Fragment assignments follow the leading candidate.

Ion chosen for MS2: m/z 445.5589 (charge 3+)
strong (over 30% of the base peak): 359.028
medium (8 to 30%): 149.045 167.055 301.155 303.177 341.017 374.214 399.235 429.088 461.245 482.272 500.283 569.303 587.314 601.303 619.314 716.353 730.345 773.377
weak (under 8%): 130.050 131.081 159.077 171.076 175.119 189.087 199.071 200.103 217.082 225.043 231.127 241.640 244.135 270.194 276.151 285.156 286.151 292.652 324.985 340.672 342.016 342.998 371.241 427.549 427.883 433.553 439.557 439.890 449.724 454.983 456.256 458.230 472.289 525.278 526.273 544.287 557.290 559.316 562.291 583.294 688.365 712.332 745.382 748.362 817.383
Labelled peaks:
mz,ion
175.119,y1 +R
303.177,y2 +Q
374.214,y3 +A
461.245,y4 +S
231.127,y4(2+)
562.291,y5 +T
619.314,y6 +G
748.362,y7 +E
270.194,b2 +RL
399.235,b3 +E
500.283,b4 +T
587.314,b5 +S
716.353,b6 +E
773.377,b7 +G
286.151,y2-NH3
544.287,y5-H2O
601.303,y6-H2O
301.155,y6-H2O(2+)
730.345,y7-H2O
817.383,y8-H2O
482.272,b4-H2O
241.640,b4-H2O(2+)
569.303,b5-H2O
285.156,b5-H2O(2+)
371.241,a3
472.289,a4
559.316,a5
688.365,a6
745.382,a7
439.557,precursor-H2O(3+)
439.890,precursor-NH3(3+)
131.081,int. GT-CO
159.077,int. GT
171.076,int. TS-H2O
189.087,int. TS
199.071,int. SE-H2O
200.103,int. AQ
217.082,int. SE
Likeliest peptide: RLETSEGTSAQR - very strong
PTMs: none; Formula: C52H91N19O22; Calculated monoisotopic mass: 1333.6586 Da; Mass error: -2.8 ppm; Matched intensity: 61%; Taxon: Homo sapiens; Observed mass: 1333.655 Da; Residues whose order the peaks leave open: R1-L2

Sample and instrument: Species: Homo sapiens. Protein digestion was performed with trypsin. Peptides were fragmented with HCD.